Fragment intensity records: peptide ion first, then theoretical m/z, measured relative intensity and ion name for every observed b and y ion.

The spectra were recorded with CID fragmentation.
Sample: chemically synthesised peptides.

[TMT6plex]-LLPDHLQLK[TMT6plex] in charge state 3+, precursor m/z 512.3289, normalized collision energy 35
[
picco 309.2128 int. 10 y3^2
picco 343.2543 int. 20 b1
picco 365.7549 int. 60 y4^2
picco 376.2757 int. 370 y1
picco 403.2421 int. 1000 b5^2
picco 434.2843 int. 130 y5^2
picco 456.3383 int. 70 b2
picco 459.7841 int. 360 b6^2
picco 489.3598 int. 540 y2
picco 491.7978 int. 30 y6^2
picco 523.8134 int. 270 b7^2
picco 540.3242 int. 30 y7^2
picco 580.3555 int. 210 b8^2
picco 596.8662 int. 10 y8^2
picco 617.4184 int. 740 y3
picco 668.4180 int. 360 b4
picco 730.5024 int. 170 y4
picco 805.4769 int. 170 b5
picco 918.5610 int. 20 b6
]

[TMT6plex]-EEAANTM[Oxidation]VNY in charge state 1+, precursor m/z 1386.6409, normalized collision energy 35
[
picco 488.2554 int. 345 b2
picco 542.2279 int. 11 y4
picco 559.2925 int. 391 b3
picco 630.3297 int. 494 b4
picco 744.3726 int. 471 b5
picco 828.3557 int. 161 y7
picco 845.4202 int. 517 b6
picco 992.4556 int. 310 b7
picco 1028.4353 int. 1000 y9
picco 1091.5240 int. 322 b8
picco 1205.5670 int. 230 b9
]

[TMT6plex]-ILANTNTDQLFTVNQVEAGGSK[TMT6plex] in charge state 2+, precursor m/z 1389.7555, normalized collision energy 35
[
picco 456.3383 int. 120 b2
picco 463.3078 int. 60 y2
picco 520.3292 int. 70 y3
picco 527.3754 int. 120 b3
picco 577.3507 int. 240 y4
picco 641.4184 int. 190 b4
picco 648.3878 int. 330 y5
picco 742.4661 int. 160 b5
picco 777.4304 int. 440 y6
picco 856.5090 int. 140 b6
picco 876.4988 int. 190 y7
picco 911.4808 int. 10 y15^2
picco 957.5566 int. 100 b7
picco 1004.5574 int. 110 y8
picco 1072.5836 int. 930 b8
picco 1118.6003 int. 1000 y9
picco 1200.6422 int. 450 b9
picco 1217.6687 int. 360 y10
picco 1218.6321 int. 60 y21^2
picco 1313.7262 int. 390 b10
picco 1318.7164 int. 650 y11
picco 1460.7947 int. 450 b11
picco 1465.7848 int. 430 y12
picco 1561.8423 int. 200 b12
picco 1578.8689 int. 180 y13
picco 1660.9108 int. 170 b13
picco 1706.9275 int. 500 y14
picco 1774.9537 int. 100 b14
picco 1821.9545 int. 110 y15
picco 1903.0122 int. 100 b15
picco 1923.0021 int. 50 y16
]

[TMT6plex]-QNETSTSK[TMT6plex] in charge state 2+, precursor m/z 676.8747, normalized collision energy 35
[
picco 358.2288 int. 450 b1
picco 376.2757 int. 410 y1
picco 441.2425 int. 20 y6^2
picco 463.3078 int. 300 y2
picco 472.2717 int. 300 b2
picco 564.3555 int. 240 y3
picco 601.3143 int. 680 b3
picco 651.3875 int. 490 y4
picco 702.3620 int. 170 b4
picco 752.4351 int. 720 y5
picco 789.3940 int. 210 b5
picco 881.4777 int. 310 y6
picco 890.4417 int. 150 b6
picco 977.4737 int. 280 b7
picco 995.5207 int. 1000 y7
]

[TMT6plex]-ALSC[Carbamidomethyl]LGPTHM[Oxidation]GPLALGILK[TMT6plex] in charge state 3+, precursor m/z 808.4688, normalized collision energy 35
[
picco 301.2073 int. 59 b1
picco 376.2757 int. 412 y1
picco 414.2914 int. 59 b2
picco 489.3598 int. 529 y2
picco 583.8131 int. 412 b9^2
picco 602.4438 int. 177 y3
picco 657.3308 int. 588 b10^2
picco 659.4653 int. 1000 y4
picco 661.3541 int. 118 b4
picco 685.8416 int. 353 b11^2
picco 697.9232 int. 177 y11^2
picco 734.3679 int. 118 b12^2
picco 748.4470 int. 118 y12^2
picco 772.5494 int. 765 y5
picco 774.4381 int. 235 b5
picco 790.9100 int. 412 b13^2
picco 796.9734 int. 59 y13^2
picco 825.4841 int. 118 y14^2
picco 826.4285 int. 647 b14^2
picco 831.4596 int. 235 b6
picco 843.5865 int. 235 y6
picco 882.9705 int. 529 b15^2
picco 911.4813 int. 294 b16^2
picco 968.0233 int. 412 b17^2
picco 1005.5575 int. 59 y17^2
picco 1024.5653 int. 294 b18^2
picco 1029.5601 int. 294 b8
picco 1053.7234 int. 294 y8
picco 1110.7448 int. 588 y9
picco 1166.6189 int. 177 b9
picco 1257.7802 int. 118 y10
]

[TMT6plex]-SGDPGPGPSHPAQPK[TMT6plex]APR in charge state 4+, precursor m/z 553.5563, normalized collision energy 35
[
picco 410.9138 int. 20 y9^3
picco 489.2506 int. 400 b3
picco 523.6335 int. 320 y13^3
picco 542.6406 int. 60 y14^3
picco 547.3376 int. 160 y8^2
picco 574.9916 int. 1000 y15^3
picco 615.8671 int. 50 y9^2
picco 643.3249 int. 120 b5
picco 659.3831 int. 30 y10^2
picco 707.9095 int. 230 y11^2
picco 736.4202 int. 100 y12^2
picco 784.9466 int. 60 y13^2
picco 797.3991 int. 40 b7
picco 813.4573 int. 20 y14^2
]

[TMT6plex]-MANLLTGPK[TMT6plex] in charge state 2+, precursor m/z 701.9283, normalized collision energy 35
[
picco 361.2107 int. 20 b1
picco 376.2757 int. 260 y1
picco 432.2478 int. 40 b2
picco 473.3285 int. 80 y2
picco 521.8265 int. 10 y8^2
picco 530.3500 int. 100 y3
picco 546.2907 int. 70 b3
picco 631.3976 int. 1000 y4
picco 659.3748 int. 130 b4
picco 744.4817 int. 70 y5
picco 772.4589 int. 90 b5
picco 857.5658 int. 60 y6
picco 873.5065 int. 60 b6
picco 930.5280 int. 50 b7
picco 971.6087 int. 50 y7
picco 1027.5808 int. 60 b8
picco 1042.6458 int. 40 y8
]

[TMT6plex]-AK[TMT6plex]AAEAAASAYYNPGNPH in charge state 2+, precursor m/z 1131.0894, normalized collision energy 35
[
picco 367.1725 int. 10 y3
picco 424.1939 int. 20 y4
picco 521.2466 int. 440 y5
picco 615.3663 int. 60 b9^2
picco 635.2896 int. 130 y6
picco 650.8849 int. 180 b10^2
picco 658.4652 int. 90 b2
picco 729.5023 int. 70 b3
picco 732.4166 int. 370 b11^2
picco 798.3529 int. 110 y7
picco 800.5394 int. 120 b4
picco 813.9482 int. 250 b12^2
picco 870.9697 int. 1000 b13^2
picco 919.4961 int. 30 b14^2
picco 929.5820 int. 210 b5
picco 948.0068 int. 90 b15^2
picco 961.4163 int. 100 y8
picco 980.9894 int. 20 y17^2
picco 1000.6191 int. 170 b6
picco 1005.0283 int. 950 b16^2
picco 1032.4534 int. 80 y9
picco 1053.5547 int. 170 b17^2
picco 1071.6562 int. 250 b7
picco 1119.4854 int. 30 y10
picco 1142.6934 int. 210 b8
picco 1190.5225 int. 70 y11
picco 1229.7255 int. 130 b9
picco 1261.5596 int. 80 y12
picco 1300.7626 int. 190 b10
picco 1332.5967 int. 80 y13
picco 1461.6393 int. 20 y14
picco 1463.8258 int. 330 b11
picco 1532.6764 int. 30 y15
picco 1603.7135 int. 40 y16
picco 1626.8892 int. 410 b12
picco 1740.9321 int. 780 b13
picco 1837.9849 int. 10 b14
picco 1895.0063 int. 30 b15
]

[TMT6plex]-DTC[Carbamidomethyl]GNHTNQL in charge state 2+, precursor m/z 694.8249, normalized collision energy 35
[
picco 260.1605 int. 10 y2
picco 345.1971 int. 60 b1
picco 374.2034 int. 30 y3
picco 446.2448 int. 10 b2
picco 457.7030 int. 100 b6^2
picco 475.2511 int. 20 y4
picco 508.2269 int. 140 b7^2
picco 565.2484 int. 330 b8^2
picco 606.2755 int. 60 b3
picco 612.3100 int. 120 y5
picco 629.2776 int. 1000 b9^2
picco 663.2969 int. 120 b4
picco 777.3398 int. 130 b5
picco 783.3744 int. 10 y7
picco 914.3988 int. 190 b6
picco 1015.4465 int. 90 b7
picco 1044.4528 int. 40 y9
picco 1129.4894 int. 30 b8
]

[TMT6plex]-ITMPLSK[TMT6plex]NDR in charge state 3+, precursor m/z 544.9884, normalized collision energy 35
[
picco 175.1190 int. 100 y1
picco 343.2543 int. 60 b1
picco 424.7430 int. 20 y5^2
picco 444.3019 int. 70 b2
picco 481.2850 int. 10 y6^2
picco 529.8114 int. 90 y7^2
picco 575.3424 int. 150 b3
picco 595.3317 int. 50 y8^2
picco 615.3882 int. 60 b7^2
picco 645.8555 int. 120 y9^2
picco 672.3952 int. 200 b4
picco 729.9232 int. 1000 b9^2
picco 785.4792 int. 20 b5
picco 848.4788 int. 10 y5
picco 1058.6156 int. 20 y7
]

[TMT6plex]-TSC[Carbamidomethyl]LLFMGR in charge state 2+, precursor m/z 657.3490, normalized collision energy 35
[
picco 232.1404 int. 40 y2
picco 331.2179 int. 140 b1
picco 363.1809 int. 80 y3
picco 418.2499 int. 80 b2
picco 492.2437 int. 10 y8^2
picco 510.2493 int. 210 y4
picco 578.2806 int. 210 b3
picco 623.3334 int. 160 y5
picco 691.3646 int. 530 b4
picco 736.4174 int. 150 y6
picco 804.4487 int. 1000 b5
picco 896.4481 int. 180 y7
picco 951.5171 int. 780 b6
picco 983.4801 int. 570 y8
picco 1082.5576 int. 300 b7
picco 1139.5791 int. 280 b8
]

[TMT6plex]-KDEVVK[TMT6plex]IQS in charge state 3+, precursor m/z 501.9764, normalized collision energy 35
[
picco 234.1084 int. 121 y2
picco 347.1925 int. 101 y3
picco 351.2052 int. 91 b4^2
picco 352.7289 int. 10 y4^2
picco 400.7394 int. 263 b5^2
picco 402.2631 int. 101 y5^2
picco 451.7972 int. 30 y6^2
picco 473.2921 int. 101 b2
picco 579.3683 int. 757 b6^2
picco 602.3347 int. 40 b3
picco 635.9104 int. 1000 b7^2
picco 699.9397 int. 30 b8^2
picco 701.4031 int. 101 b4
picco 704.4504 int. 61 y4
picco 800.4716 int. 20 b5
picco 803.5188 int. 20 y5
]